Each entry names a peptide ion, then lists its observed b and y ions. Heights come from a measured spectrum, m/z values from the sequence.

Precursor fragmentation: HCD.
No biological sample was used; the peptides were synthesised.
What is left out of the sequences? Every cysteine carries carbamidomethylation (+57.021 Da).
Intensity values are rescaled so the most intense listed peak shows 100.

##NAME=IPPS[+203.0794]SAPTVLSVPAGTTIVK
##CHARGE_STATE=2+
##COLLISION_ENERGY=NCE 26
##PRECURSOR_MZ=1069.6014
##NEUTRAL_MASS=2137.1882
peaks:
147.113|2 y1, 211.144|31 b2, 246.181|7 y2, 618.382|2 y6, 691.916|7 y14^2,
727.435|2 y15^2, 786.472|48 y8, 885.540|8 y9, 964.533|8 y18^2, 1013.059|100 y19^2,
1382.825|45 y14, 1453.862|2 y15, 1928.059|11 y18

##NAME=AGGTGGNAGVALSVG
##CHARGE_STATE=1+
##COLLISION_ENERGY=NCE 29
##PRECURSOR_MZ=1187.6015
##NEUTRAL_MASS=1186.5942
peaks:
186.087|4 b3, 262.140|4 y3, 287.135|7 b4, 401.178|12 b6, 446.261|5 y5,
515.221|35 b7, 586.258|65 b8, 643.279|27 b9, 673.388|10 y8, 742.348|100 b10,
813.385|88 b11, 926.469|53 b12, 1013.501|33 b13, 1059.543|8 y13, 1112.569|14 b14

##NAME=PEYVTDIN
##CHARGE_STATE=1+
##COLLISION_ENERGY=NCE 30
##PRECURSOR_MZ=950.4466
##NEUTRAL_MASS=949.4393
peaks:
133.061|2 y1, 227.103|64 b2, 246.145|7 y2, 390.166|100 b3, 489.234|26 b4,
590.282|9 b5, 705.309|51 b6, 818.393|5 b7

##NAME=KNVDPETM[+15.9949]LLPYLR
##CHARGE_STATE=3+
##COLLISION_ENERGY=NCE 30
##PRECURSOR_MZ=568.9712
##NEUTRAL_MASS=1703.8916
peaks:
175.119|7 y1, 274.663|10 y4^2, 288.203|2 y2, 331.205|1 y5^2, 342.214|2 b3,
392.695|2 b7^2, 451.266|3 y3, 461.265|2 y7^2, 466.213|6 b8^2, 511.789|3 y8^2,
522.755|8 b9^2, 548.319|100 y4, 554.293|1 b5, 579.297|2 b10^2, 624.836|1 y10^2,
661.403|15 y5, 683.336|8 b6, 774.487|11 y6, 784.384|4 b7, 788.906|1 y13^2,
921.523|2 y7, 931.419|12 b8, 1044.503|10 b9

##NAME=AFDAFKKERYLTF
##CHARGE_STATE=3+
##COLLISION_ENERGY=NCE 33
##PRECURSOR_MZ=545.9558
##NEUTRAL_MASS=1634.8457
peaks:
166.086|50 y1, 219.113|16 b2, 267.134|13 y2, 334.140|16 b3, 405.177|3 b4,
542.811|13 y8^2, 616.345|13 y9^2, 628.825|2 b10^2, 651.864|28 y10^2, 685.367|9 b11^2,
699.382|6 y5, 709.377|100 y11^2, 735.891|8 b12^2, 782.912|34 y12^2, 828.425|15 y6,
956.520|21 y7, 1084.615|8 y8

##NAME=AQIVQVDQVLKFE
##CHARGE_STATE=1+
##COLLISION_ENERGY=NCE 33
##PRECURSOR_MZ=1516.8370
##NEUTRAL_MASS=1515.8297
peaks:
200.103|80 b2, 295.129|6 y2, 313.187|100 b3, 412.255|63 b4, 423.224|26 y3,
536.308|11 y4, 540.314|36 b5, 639.382|38 b6, 754.409|27 b7, 763.435|9 y6,
878.462|11 y7, 882.468|32 b8, 977.530|7 y8, 981.536|22 b9, 1094.620|5 b10,
1204.657|6 y10, 1369.784|11 b12

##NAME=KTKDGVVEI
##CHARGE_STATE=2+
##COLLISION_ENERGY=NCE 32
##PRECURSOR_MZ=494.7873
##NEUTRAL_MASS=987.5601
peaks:
132.102|64 y1, 230.150|9 b2, 261.145|18 y2, 315.184|5 b6^2, 358.245|9 b3,
360.213|5 y3, 364.719|13 b7^2, 429.240|18 b8^2, 473.272|13 b4, 530.293|7 b5,
629.362|75 b6, 631.330|2 y6, 728.430|100 b7, 759.425|18 y7, 857.473|58 b8,
860.472|20 y8

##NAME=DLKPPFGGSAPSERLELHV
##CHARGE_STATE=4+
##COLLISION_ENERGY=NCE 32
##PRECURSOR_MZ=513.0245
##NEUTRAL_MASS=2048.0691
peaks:
118.086|26 y1, 227.637|2 b4^2, 229.118|21 b2, 255.145|47 y2, 276.163|7 b5^2,
357.213|17 b3, 360.533|25 y9^3, 368.229|14 y3, 378.208|2 b7^2, 383.732|2 y6^2,
384.212|4 y10^3, 406.719|1 b8^2, 413.223|3 y11^3, 448.253|1 y7^2, 454.266|60 b4,
491.769|10 y8^2, 497.272|3 y4, 532.611|10 y15^3, 540.296|100 y9^2, 551.319|30 b5,
561.290|3 b16^3, 564.962|58 y16^3, 575.814|25 y10^2, 607.660|32 y17^3, 619.330|16 y11^2,
645.355|2 y18^3, 647.841|17 y12^2, 676.352|69 y13^2, 698.387|8 b6, 720.367|7 b14^2,
749.886|10 y14^2, 755.409|4 b7, 766.457|2 y6, 798.412|16 y15^2, 812.430|4 b8,
846.939|5 y16^2, 895.500|2 y7, 899.462|2 b9, 982.532|2 y8, 1079.584|12 y9

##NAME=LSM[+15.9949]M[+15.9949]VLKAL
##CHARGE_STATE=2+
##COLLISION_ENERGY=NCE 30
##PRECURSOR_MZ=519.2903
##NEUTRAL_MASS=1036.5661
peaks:
132.102|52 y1, 201.123|52 b2, 203.139|87 y2, 331.234|100 y3, 418.224|15 b7^2,
419.232|81 y7^2, 444.318|42 y4, 453.743|39 b8^2, 462.748|61 y8^2, 495.194|21 b4,
543.386|24 y5, 594.263|73 b5, 690.422|44 y6, 707.347|58 b6, 837.457|44 y7,
906.479|95 b8, 924.489|55 y8

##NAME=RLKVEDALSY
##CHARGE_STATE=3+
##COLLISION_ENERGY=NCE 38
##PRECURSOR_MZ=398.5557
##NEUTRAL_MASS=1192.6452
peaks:
182.081|100 y1, 269.113|14 y2, 270.192|11 b2, 313.703|5 b5^2, 371.216|8 b6^2,
398.287|64 b3, 406.735|3 b7^2, 497.356|6 b4, 626.398|20 b5, 741.425|28 b6,
812.462|16 b7

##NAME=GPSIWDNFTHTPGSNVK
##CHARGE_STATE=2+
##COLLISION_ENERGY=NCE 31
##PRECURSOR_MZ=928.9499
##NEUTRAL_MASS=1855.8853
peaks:
147.113|8 y1, 155.081|12 b2, 242.114|39 b3, 246.181|5 y2, 355.198|7 b4,
360.224|6 y3, 447.256|4 y4, 504.278|7 y5, 541.277|5 b5, 601.330|100 y6,
656.304|6 b6, 658.815|4 y12^2, 702.378|32 y7, 751.855|22 y13^2, 806.363|3 b15^2,
808.397|10 y14^2, 839.437|22 y8, 851.913|2 y15^2, 855.897|2 b16^2, 900.439|7 y16^2,
917.415|2 b8, 940.485|18 y9, 1018.463|2 b9, 1087.553|10 y10, 1155.522|11 b10,
1201.596|17 y11, 1256.569|22 b11, 1316.623|32 y12, 1497.676|2 b14, 1502.702|36 y13,
1611.719|3 b15, 1615.786|2 y14, 1702.818|4 y15

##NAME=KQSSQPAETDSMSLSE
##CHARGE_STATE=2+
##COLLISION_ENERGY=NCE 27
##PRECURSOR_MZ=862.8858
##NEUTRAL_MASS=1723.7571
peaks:
148.060|18 y1, 235.092|100 y2, 257.161|8 b2, 344.193|8 b3, 348.177|17 y3,
431.225|4 b4, 435.209|13 y4, 479.235|3 b9^2, 536.749|6 b10^2, 559.283|83 b5,
566.249|6 y5, 580.265|18 b11^2, 645.785|5 b12^2, 653.281|4 y6, 656.336|4 b6,
689.301|26 b13^2, 727.373|23 b7, 745.843|6 b14^2, 789.359|24 b15^2, 856.416|40 b8,
869.356|7 y8, 957.464|14 b9, 1072.491|18 b10, 1159.523|11 b11, 1166.488|36 y11,
1290.563|22 b12, 1377.595|14 b13, 1490.679|5 b14

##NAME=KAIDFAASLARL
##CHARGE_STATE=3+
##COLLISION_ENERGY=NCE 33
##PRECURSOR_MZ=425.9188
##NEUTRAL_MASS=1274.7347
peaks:
132.102|2 y1, 200.139|3 b2, 236.666|4 y4^2, 280.182|3 y5^2, 288.203|6 y2,
313.223|11 b3, 323.682|1 b6^2, 359.240|92 y3, 428.250|37 b4, 459.258|1 b9^2,
472.324|48 y4, 559.356|100 y5, 575.319|61 b5, 630.393|57 y6, 646.356|36 b6,
701.430|5 y7, 717.393|9 b7, 804.425|3 b8

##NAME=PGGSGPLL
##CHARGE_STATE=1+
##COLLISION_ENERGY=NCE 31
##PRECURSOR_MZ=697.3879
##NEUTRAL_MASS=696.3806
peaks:
155.081|25 b2, 212.103|25 b3, 245.186|11 y2, 299.135|46 b4, 342.239|100 y3,
356.156|53 b5, 399.260|50 y4, 453.209|33 b6, 486.292|14 y5, 543.314|21 y6,
566.293|89 b7, 600.335|20 y7